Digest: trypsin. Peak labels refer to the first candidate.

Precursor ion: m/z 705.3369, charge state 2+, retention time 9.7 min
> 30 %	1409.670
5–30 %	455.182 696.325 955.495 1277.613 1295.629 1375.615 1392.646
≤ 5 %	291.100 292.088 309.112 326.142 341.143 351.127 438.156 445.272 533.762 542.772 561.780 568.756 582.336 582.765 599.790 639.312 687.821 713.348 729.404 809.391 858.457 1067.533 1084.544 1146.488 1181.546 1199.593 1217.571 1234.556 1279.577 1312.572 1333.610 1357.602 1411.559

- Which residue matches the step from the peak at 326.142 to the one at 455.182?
  The separation is 129.040, consistent with glutamate (E) at residue mass 129.043.

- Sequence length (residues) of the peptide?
  It has 12 residues.

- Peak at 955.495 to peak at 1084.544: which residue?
  Taking the difference yields 129.049, in agreement with glutamate (E), residue mass 129.043.

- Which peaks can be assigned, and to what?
  445.27,y4
582.34,y5 +H
729.40,y6 +F
858.46,y7 +E
955.50,y8 +P
1084.54,y9 +E
542.77,y9(2+)
599.79,y10(2+) +N
1295.63,y11 +P
326.14,b3 +NPN
455.18,b4 +E
582.77,b10(2+)
1067.53,y9-NH3
533.76,y9-H2O(2+)
1181.55,y10-NH3
1277.61,y11-H2O
639.31,y11-H2O(2+)
438.16,b4-NH3
1146.49,b10-H2O
696.33,precursor-H2O(2+)
1409.67,precursor
341.14,PNE internal

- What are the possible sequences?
  NPNEPEFHQAVK, 99%

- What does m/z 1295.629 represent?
  Ion: y11. m/z: 1295.629. Corresponds to the last 11 residues (PNEPEFHQAVK), charge 1+.

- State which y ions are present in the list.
  y4, y5, y6, y7, y8, y9, y10 and y11.

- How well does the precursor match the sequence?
  The mass error is -10.1 ppm, as the calculated m/z is 705.3440.